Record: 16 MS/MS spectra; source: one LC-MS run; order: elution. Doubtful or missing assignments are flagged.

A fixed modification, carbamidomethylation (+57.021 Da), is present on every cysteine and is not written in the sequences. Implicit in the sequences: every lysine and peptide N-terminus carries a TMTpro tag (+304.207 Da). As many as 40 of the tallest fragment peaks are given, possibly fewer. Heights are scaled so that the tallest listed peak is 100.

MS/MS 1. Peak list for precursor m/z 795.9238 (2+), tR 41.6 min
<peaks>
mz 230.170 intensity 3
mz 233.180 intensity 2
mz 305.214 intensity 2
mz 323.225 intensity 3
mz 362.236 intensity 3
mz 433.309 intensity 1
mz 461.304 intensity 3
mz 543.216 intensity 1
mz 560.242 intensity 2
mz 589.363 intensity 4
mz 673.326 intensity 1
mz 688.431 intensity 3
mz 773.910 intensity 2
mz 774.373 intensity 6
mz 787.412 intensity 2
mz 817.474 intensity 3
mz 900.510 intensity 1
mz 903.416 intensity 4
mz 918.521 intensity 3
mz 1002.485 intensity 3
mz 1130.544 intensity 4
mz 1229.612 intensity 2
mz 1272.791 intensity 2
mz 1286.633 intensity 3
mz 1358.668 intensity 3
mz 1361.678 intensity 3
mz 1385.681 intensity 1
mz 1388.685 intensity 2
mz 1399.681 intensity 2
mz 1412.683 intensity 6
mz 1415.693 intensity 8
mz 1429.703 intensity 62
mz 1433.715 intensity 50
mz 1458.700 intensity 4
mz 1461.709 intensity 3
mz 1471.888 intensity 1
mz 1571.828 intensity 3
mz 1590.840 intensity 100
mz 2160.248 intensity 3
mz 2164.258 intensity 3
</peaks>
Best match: GVQVETISS[Dehydrated]GDGR [35%]; alternatively GVQVETIS[Dehydrated]SGDGR [35%]; alternatively GVQVETISSGD[Dehydrated]GR [15%]
The doubt is over which residue is modified.
Peaks accounted for under the best match: tag ion = 305.214, b1 = 362.236, a2 = 433.309, b2 = 461.304, y6-NH3 = 543.216, y6 = 560.242, b3 = 589.363, y7 = 673.326, b4 = 688.431, y8 = 774.373, prec-NH3++ = 787.412, b5 = 817.474, b6-H2O = 900.510, y9 = 903.416, b6 = 918.521, y10 = 1002.485, y11 = 1130.544, y12 = 1229.612, prec = 1590.840

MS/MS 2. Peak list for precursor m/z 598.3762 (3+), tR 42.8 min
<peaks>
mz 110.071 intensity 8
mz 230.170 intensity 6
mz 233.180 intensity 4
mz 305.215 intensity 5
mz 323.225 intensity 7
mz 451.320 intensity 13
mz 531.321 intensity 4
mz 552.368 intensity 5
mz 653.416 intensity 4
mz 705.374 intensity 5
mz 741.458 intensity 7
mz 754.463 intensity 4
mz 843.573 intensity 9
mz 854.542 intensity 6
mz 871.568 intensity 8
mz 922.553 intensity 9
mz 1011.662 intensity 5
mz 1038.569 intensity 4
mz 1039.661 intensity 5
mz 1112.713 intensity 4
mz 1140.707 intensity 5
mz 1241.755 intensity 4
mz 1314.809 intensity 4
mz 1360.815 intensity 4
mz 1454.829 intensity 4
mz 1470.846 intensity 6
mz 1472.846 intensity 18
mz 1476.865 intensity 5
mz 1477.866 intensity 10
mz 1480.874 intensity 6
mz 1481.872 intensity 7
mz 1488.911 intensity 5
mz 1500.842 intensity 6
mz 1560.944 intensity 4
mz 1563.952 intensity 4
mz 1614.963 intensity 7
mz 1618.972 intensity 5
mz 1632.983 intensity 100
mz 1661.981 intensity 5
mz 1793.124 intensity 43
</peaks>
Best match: SRPLLPATTTK [99%]
Theoretical neutral mass: 1792.1068 Da
Peaks accounted for: tag ion = 305.215, y1 = 451.320, b2-NH3 = 531.321, y2 = 552.368, y3 = 653.416, b4-NH3 = 741.458, y4 = 754.463, a5 = 843.573, b5-NH3 = 854.542, b5 = 871.568, y6 = 922.553, a7 = 1011.662, b7 = 1039.661, a8 = 1112.713, b8 = 1140.707, b9 = 1241.755, prec = 1793.124

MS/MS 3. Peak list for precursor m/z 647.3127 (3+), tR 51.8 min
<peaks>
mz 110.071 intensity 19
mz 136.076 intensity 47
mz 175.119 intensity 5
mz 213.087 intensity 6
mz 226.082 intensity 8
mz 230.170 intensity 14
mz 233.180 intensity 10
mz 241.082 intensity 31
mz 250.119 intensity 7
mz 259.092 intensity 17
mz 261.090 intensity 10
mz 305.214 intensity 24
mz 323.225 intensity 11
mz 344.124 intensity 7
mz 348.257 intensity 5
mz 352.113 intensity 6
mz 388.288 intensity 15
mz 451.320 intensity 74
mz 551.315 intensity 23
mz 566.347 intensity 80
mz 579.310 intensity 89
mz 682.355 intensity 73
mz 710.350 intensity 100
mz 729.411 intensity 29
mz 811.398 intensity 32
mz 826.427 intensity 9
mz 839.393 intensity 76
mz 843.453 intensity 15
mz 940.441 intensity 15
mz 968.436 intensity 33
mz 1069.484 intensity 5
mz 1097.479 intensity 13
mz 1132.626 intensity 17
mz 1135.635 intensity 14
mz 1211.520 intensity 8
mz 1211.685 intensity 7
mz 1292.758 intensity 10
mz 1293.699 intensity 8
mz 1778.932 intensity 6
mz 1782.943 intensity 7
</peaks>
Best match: Q[Ammonia-loss]YMEEENYDK [75%]; alternatively something else [25%]
Peaks accounted for: immonium Y = 136.076, EE-H2O internal = 241.082, EE internal = 259.092, ME internal = 261.090, tag ion = 305.214, y1 = 451.320, a2 = 551.315, y2 = 566.347, b2 = 579.310, a3 = 682.355, b3 = 710.350, y3 = 729.411, a4 = 811.398, y4-NH3 = 826.427, b4 = 839.393, y4 = 843.453, a5 = 940.441, b5 = 968.436, a6 = 1069.484, b6 = 1097.479, b7 = 1211.520

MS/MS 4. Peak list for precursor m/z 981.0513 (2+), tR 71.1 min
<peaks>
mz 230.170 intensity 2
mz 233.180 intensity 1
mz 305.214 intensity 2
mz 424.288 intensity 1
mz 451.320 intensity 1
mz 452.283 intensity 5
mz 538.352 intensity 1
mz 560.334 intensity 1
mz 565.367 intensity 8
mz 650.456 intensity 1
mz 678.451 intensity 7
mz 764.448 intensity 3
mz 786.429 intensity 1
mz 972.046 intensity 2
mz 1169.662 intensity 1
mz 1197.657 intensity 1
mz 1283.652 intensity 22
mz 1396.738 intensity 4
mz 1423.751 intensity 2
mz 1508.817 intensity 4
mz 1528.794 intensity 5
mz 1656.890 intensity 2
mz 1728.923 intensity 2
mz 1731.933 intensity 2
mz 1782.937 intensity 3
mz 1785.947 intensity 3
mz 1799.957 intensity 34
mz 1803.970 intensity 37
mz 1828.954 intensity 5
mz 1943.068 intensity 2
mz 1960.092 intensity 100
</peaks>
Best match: FLIPNASQPESK with a sodium ion in place of a proton (+21.982 Da) (unlocalised) [90%]
Peaks accounted for: tag ion = 305.214, a1 = 424.288, y1 = 451.320, b1 = 452.283, y2 = 538.352, b2 = 565.367, a3 = 650.456, b3 = 678.451, y4 = 786.429, prec-H2O++ = 972.046, y9 = 1283.652, y10 = 1396.738, b10 = 1423.751

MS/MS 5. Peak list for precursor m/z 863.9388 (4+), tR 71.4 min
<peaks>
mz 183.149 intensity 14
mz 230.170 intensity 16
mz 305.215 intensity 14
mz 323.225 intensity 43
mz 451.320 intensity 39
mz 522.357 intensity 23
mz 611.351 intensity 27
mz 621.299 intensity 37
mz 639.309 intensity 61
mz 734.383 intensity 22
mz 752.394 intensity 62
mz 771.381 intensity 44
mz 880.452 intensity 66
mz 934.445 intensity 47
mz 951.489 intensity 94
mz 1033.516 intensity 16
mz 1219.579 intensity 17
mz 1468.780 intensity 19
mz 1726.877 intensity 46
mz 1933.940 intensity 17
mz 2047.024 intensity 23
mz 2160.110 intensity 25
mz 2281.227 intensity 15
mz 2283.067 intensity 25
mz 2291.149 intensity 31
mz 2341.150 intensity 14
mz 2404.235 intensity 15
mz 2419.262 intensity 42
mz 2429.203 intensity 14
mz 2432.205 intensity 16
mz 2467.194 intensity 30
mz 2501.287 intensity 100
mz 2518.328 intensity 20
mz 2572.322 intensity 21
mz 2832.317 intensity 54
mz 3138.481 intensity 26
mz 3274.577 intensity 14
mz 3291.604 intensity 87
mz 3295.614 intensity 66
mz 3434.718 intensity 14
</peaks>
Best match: DEFTNTCPSDKEVEIAYSDVAK plus a sodium ion in place of a proton (+21.982 Da), site not determined [40%]; alternatively something else [60%]
Peaks accounted for: tag ion = 305.215, y1 = 451.320, y2 = 522.357, prec++ = 1726.877, y15 = 2281.227, b14 = 2283.067, b16 = 2467.194, b19 = 2832.317

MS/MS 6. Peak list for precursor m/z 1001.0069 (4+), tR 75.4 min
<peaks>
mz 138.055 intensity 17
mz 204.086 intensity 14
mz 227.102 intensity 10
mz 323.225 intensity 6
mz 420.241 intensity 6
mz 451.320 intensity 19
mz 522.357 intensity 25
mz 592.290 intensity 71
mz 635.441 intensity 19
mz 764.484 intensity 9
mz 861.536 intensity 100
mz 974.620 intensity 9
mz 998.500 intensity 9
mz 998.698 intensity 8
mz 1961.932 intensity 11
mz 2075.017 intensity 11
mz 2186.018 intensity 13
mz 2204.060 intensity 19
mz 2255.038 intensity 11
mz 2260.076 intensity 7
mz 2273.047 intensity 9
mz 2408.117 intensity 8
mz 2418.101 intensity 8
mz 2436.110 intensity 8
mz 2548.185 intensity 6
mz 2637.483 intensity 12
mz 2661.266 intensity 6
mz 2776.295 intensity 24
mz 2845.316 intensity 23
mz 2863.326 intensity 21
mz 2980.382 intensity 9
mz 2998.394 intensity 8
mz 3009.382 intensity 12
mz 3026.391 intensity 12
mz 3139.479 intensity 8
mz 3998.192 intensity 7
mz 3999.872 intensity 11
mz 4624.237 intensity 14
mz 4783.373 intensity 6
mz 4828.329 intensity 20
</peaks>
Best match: N[Deamidated]GDPHEDDEQSKLEGSGSGLDSYLPELAK [90%]
Theoretical neutral mass: 4000.0007 Da
Peaks accounted for: PE internal = 227.102, b1 = 420.241, y1 = 451.320, y2 = 522.357, b3 = 592.290, y3 = 635.441, y4 = 764.484, y5 = 861.536, y6 = 974.620, b12 = 1961.932, b13 = 2075.017, b14 = 2204.060, b23-H2O = 3009.382

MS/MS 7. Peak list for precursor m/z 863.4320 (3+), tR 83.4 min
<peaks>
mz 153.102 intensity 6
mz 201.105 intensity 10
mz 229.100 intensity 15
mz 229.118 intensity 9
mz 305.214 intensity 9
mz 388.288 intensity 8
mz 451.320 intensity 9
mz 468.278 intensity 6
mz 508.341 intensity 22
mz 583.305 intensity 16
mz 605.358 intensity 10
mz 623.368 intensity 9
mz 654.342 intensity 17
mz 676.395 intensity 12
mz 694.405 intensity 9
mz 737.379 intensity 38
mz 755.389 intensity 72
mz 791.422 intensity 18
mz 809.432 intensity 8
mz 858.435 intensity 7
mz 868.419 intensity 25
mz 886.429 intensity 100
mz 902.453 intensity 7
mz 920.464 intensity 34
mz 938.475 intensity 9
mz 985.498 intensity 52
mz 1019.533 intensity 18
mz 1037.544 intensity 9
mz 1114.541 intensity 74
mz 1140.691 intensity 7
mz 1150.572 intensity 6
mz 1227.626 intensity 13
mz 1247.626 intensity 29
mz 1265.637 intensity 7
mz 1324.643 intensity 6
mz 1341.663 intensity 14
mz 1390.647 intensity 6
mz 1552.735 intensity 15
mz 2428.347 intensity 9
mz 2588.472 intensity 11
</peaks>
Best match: not identified

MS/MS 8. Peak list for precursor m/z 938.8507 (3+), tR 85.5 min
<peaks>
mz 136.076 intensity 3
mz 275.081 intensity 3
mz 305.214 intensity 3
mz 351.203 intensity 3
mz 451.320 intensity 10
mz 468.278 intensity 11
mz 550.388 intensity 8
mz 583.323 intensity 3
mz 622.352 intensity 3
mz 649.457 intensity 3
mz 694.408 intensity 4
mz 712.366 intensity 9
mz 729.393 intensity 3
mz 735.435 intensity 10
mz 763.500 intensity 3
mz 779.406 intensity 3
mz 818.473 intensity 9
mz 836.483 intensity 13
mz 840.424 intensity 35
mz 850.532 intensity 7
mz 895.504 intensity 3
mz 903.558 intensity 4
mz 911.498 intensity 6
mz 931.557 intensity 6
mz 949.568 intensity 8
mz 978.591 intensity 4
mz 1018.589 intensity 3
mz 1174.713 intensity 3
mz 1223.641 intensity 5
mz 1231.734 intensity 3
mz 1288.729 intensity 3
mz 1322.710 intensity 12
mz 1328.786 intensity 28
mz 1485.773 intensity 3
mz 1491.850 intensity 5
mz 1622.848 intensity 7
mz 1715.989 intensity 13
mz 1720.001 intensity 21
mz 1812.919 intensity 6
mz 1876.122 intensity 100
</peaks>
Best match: YPGITLCNVYPGPVQSNVVK via the M+1 peak [90%]
Theoretical neutral mass: 2812.5443 Da
Peaks accounted for: immonium Y = 136.076, CN internal = 275.081, tag ion = 305.214, PGPV internal = 351.203, y1 = 451.320, b1 = 468.278, y2 = 550.388, b3 = 622.352, y3 = 649.457, b4 = 735.435, y4 = 763.500, b5-H2O = 818.473, b5 = 836.483, y5 = 850.532, b6-H2O = 931.557, b6 = 949.568, y6 = 978.591, y8 = 1174.713, b8 = 1223.641, y9 = 1231.734, b9 = 1322.710, y10 = 1328.786, b10 = 1485.773, y11 = 1491.850

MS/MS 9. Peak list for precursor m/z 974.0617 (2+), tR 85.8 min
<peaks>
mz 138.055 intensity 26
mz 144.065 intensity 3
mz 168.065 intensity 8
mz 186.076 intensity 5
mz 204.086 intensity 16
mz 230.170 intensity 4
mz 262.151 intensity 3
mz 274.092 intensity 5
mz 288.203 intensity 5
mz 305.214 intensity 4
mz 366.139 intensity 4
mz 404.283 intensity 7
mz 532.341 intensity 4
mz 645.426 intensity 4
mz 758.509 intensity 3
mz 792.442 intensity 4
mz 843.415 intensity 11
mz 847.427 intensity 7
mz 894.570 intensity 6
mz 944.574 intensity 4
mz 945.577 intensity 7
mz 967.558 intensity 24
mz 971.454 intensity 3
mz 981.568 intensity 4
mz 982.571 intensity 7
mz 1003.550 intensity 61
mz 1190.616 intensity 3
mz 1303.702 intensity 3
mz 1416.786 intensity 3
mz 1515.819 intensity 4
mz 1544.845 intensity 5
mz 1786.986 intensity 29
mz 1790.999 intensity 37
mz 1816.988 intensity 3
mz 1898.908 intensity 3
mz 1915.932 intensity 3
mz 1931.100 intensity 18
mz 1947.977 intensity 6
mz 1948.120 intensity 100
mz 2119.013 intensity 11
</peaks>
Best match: VQLLADPTGAFGK, carrying a sodium ion in place of a proton (+21.982 Da) at an undetermined site [40%]; alternatively something else [60%]
Peaks accounted for: tag ion = 305.214, b1 = 404.283, b2 = 532.341, b3 = 645.426, b4 = 758.509, y7 = 981.568

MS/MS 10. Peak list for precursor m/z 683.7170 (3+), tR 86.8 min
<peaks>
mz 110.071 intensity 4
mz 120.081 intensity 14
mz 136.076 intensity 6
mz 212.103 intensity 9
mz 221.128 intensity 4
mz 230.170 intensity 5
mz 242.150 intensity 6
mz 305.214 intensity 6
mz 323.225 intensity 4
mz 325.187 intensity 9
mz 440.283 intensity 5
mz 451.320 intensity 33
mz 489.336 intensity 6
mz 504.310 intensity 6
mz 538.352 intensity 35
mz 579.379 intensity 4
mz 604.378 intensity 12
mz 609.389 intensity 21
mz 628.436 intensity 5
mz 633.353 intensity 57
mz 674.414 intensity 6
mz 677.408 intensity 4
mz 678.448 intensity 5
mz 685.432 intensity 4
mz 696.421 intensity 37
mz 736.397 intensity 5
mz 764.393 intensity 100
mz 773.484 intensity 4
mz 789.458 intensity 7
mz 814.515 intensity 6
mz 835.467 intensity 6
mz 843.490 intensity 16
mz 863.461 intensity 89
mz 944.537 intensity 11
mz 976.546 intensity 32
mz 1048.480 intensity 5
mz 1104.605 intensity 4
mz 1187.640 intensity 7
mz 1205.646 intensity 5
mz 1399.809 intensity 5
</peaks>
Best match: GAAEMVLQTFSASK via the M+1 peak [99%]
Theoretical neutral mass: 2047.1269 Da
Peaks accounted for: immonium F = 120.081, LQ internal = 242.150, tag ion = 305.214, y1 = 451.320, b3 = 504.310, y2 = 538.352, y3 = 609.389, b4 = 633.353, y4 = 696.421, a5 = 736.397, b5 = 764.393, a6 = 835.467, y5 = 843.490, b6 = 863.461, y6 = 944.537, b7 = 976.546, b8 = 1104.605, b9-H2O = 1187.640, b9 = 1205.646

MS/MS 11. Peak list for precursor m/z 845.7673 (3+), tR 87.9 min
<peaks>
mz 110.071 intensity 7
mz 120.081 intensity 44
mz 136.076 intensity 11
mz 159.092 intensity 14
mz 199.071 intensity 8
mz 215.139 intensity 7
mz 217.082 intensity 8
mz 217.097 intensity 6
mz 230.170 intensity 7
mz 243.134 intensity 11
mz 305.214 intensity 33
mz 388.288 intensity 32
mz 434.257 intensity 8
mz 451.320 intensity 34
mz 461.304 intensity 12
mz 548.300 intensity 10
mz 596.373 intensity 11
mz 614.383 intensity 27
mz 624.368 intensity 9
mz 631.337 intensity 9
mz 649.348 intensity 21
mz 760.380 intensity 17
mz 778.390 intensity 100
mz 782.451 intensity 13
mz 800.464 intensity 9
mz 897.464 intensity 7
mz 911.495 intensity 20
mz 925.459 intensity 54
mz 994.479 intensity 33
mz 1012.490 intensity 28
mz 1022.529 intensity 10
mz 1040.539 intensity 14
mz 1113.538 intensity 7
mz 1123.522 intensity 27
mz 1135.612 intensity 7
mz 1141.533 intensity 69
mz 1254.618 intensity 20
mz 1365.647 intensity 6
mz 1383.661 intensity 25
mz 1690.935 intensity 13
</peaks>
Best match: ENTEFSELELQE[Dehydrated]WYK [85%]; alternatively something else [15%]
Theoretical neutral mass: 2534.2826 Da
Peaks accounted for: immonium F = 120.081, immonium Y = 136.076, immonium W = 159.092, SE-H2O internal = 199.071, EL-CO internal = 215.139, SE internal = 217.082, EL internal = 243.134, tag ion = 305.214, b1 = 434.257, y1 = 451.320, b2 = 548.300, y2-H2O = 596.373, y2 = 614.383, b3-H2O = 631.337, b3 = 649.348, b4-H2O = 760.380, b4 = 778.390, y3-H2O = 782.451, y3 = 800.464, a5 = 897.464, y4 = 911.495, b5 = 925.459, b6-H2O = 994.479, b6 = 1012.490, y5-NH3 = 1022.529, a7 = 1113.538, b7-H2O = 1123.522, y6-NH3 = 1135.612, b7 = 1141.533, b8 = 1254.618, b9-H2O = 1365.647, b9 = 1383.661

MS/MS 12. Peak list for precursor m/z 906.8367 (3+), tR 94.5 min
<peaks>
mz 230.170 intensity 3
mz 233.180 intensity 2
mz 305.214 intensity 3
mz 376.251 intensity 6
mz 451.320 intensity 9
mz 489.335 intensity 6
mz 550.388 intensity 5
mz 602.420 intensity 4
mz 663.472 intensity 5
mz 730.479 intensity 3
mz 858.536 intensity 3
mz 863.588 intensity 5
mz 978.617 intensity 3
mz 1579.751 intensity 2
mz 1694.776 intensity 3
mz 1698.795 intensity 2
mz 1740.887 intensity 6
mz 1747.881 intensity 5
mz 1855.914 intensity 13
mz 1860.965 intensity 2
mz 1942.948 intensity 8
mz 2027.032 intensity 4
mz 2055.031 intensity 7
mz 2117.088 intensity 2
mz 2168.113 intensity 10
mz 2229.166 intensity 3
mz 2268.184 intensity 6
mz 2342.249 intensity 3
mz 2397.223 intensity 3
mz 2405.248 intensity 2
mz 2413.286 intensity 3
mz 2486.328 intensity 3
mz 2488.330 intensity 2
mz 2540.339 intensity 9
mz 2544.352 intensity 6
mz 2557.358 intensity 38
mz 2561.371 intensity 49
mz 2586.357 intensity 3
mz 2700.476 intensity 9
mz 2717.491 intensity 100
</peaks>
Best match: AILQQLGLNSTCDDSILVK plus a sodium ion in place of a proton (+21.982 Da), site not determined [90%]
Peaks accounted for: tag ion = 305.214, b1 = 376.251, y1 = 451.320, b2 = 489.335, y2 = 550.388, b3 = 602.420, y3 = 663.472, b4 = 730.479, b5 = 858.536, y5 = 863.588, y6 = 978.617, b13 = 1740.887, y13 = 1747.881, b14 = 1855.914, y14 = 1860.965, b15 = 1942.948, y16 = 2117.088, b18 = 2268.184

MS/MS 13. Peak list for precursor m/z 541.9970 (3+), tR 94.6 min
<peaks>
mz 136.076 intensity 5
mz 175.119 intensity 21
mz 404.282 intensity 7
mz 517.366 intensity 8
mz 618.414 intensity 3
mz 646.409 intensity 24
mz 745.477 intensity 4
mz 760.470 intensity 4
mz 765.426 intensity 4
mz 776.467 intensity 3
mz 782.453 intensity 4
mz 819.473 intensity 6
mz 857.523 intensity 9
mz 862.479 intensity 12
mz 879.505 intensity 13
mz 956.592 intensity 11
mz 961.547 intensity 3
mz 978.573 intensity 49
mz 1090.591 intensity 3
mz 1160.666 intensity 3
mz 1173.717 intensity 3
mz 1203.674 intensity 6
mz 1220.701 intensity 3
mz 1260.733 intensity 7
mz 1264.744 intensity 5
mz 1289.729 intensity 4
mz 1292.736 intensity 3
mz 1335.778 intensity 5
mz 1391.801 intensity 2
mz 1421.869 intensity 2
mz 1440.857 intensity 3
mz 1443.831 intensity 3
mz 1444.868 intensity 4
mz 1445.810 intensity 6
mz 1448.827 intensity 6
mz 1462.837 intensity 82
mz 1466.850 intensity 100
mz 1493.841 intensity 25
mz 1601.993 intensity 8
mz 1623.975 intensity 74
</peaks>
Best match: no peptide assigned

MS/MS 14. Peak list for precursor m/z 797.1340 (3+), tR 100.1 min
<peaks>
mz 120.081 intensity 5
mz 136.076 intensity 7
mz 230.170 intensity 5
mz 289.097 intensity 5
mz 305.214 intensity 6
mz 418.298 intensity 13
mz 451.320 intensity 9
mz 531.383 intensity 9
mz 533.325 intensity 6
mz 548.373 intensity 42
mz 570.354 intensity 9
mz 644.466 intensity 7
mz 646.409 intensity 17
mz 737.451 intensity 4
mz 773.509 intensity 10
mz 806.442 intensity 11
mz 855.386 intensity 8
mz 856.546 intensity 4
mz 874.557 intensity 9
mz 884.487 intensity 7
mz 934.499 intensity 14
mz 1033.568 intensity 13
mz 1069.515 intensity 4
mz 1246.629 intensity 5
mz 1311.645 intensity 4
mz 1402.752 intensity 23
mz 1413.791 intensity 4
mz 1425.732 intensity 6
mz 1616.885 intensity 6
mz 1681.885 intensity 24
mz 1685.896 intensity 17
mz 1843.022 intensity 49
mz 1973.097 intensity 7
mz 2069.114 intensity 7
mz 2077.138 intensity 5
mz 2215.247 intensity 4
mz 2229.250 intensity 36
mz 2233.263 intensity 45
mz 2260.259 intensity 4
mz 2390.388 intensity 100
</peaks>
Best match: LLLETLPGYSLSLDPK with a sodium ion in place of a proton (+21.982 Da) (unlocalised) [90%]
Peaks accounted for: immonium Y = 136.076, tag ion = 305.214, b1 = 418.298, y1 = 451.320, b2 = 531.383, y2 = 548.373, b3 = 644.466, b4 = 773.509, b5-H2O = 856.546, b5 = 874.557, y10 = 1402.752, y12 = 1616.885

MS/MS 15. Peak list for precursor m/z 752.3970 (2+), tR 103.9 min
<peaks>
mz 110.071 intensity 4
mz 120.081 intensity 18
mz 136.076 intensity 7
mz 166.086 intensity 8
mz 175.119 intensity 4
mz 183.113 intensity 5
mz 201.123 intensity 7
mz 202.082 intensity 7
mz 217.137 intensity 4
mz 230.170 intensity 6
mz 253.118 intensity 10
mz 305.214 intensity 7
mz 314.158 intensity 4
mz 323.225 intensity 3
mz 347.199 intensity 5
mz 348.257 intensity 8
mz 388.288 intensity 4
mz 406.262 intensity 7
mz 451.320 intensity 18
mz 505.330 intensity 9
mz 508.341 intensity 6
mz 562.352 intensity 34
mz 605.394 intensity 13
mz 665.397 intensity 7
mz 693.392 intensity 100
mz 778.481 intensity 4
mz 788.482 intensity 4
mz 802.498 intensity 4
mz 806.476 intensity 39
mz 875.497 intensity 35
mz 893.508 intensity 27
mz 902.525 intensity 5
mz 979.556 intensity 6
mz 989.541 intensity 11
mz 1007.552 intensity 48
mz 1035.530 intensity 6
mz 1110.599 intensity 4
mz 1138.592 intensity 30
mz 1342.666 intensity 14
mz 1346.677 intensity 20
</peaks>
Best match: TVGMLSNMISF [99%]
Theoretical neutral mass: 1502.7798 Da
Peaks accounted for: immonium F = 120.081, y1 = 166.086, LS-H2O internal = 183.113, LS internal = 201.123, SN internal = 202.082, y2 = 253.118, tag ion = 305.214, b1 = 406.262, b2 = 505.330, b3 = 562.352, a4 = 665.397, b4 = 693.392, a5 = 778.481, b5 = 806.476, b6-H2O = 875.497, b6 = 893.508, a7 = 979.556, b7-H2O = 989.541, b7 = 1007.552, a8 = 1110.599, b8 = 1138.592

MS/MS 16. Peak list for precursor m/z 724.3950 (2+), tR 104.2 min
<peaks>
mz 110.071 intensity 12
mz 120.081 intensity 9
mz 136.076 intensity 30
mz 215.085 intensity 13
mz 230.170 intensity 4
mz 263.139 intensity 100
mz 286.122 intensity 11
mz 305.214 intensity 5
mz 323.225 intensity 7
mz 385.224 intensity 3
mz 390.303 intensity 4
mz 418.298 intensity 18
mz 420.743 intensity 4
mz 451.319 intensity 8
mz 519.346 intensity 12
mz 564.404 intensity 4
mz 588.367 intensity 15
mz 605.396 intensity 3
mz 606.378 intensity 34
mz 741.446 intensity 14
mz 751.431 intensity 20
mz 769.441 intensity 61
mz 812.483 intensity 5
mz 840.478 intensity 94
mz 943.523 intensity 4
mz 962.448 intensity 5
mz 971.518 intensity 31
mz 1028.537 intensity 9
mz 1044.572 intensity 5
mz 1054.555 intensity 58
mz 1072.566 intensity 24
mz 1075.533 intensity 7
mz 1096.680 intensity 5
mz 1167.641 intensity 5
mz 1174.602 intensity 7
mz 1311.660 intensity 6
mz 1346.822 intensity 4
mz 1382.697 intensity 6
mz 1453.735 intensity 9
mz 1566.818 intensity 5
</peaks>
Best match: LTSYAMTIPF [99%]
Theoretical neutral mass: 1446.7753 Da
Peaks accounted for: immonium F = 120.081, immonium Y = 136.076, y2 = 263.139, tag ion = 305.214, a1 = 390.303, b1 = 418.298, b2 = 519.346, b3-H2O = 588.367, b3 = 606.378, a4 = 741.446, b4-H2O = 751.431, b4 = 769.441, a5 = 812.483, b5 = 840.478, a6 = 943.523, b6 = 971.518, a7 = 1044.572, b7-H2O = 1054.555, b7 = 1072.566, b8-H2O = 1167.641

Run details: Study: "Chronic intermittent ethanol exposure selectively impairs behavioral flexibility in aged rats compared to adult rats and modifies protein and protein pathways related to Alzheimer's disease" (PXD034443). Species of origin: Rattus norvegicus. Sample details: material: hippocampus; time: aged (70 weeks old at start); tmt mix: ethanol gavage and water gavage rats; fraction: 16. The digestion used trypsin. Instrument of acquisition: Q Exactive HF.